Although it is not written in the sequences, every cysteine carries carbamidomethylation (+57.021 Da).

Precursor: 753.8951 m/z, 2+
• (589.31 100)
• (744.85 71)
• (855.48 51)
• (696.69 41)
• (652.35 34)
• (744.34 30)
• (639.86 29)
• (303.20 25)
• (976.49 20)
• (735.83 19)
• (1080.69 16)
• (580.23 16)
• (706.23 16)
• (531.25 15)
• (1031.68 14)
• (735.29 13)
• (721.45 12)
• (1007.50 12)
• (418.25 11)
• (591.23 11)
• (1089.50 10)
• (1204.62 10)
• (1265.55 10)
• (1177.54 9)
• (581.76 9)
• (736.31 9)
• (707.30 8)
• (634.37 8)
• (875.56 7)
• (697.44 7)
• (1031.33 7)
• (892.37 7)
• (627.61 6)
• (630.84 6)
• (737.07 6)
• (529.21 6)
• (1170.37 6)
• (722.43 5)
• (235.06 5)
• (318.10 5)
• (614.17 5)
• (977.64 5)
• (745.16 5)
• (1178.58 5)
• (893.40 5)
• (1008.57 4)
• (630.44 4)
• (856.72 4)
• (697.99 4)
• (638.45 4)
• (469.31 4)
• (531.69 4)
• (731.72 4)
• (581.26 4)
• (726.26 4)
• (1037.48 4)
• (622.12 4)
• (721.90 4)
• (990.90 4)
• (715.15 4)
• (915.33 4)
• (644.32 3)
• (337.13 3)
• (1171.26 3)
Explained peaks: y2 = 303.20, y3 = 418.25, y4 = 531.25, y10++ = 589.31, y5 = 630.44, b6-H2O = 634.37, y11++ = 639.86, b6 = 652.35, parent-H2O++ = 744.85, y7 = 855.48, b9 = 976.49, b9 M+1 = 977.64, y9 = 1080.69, b10 = 1089.50, y10 = 1177.54, y10 M+1 = 1178.58, b11 = 1204.62
ID: IDTPPQPQVIDQR (99%)
PTMs: none | Chemical formula: C65H107N19O22 | Error: -5.4 ppm | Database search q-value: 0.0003 | Protein's organism: Prymnesium parvum | Stretches of unproven order: I1-D2, P5-Q6, P7-Q8, Q12-R13

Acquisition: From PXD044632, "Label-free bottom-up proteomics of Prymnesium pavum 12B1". The sample was prepared from Prymnesium parvum. Experimental condition: strain: 12B1; material: lyophilized cell pellet; extract: tryptic peptides (urea/SDS lysate). Enzymatic digestion was performed using trypsin. Instrument = Orbitrap Fusion; fragmentation = CID. Low-resolution MS/MS; allow 0.5 m/z on fragment masses.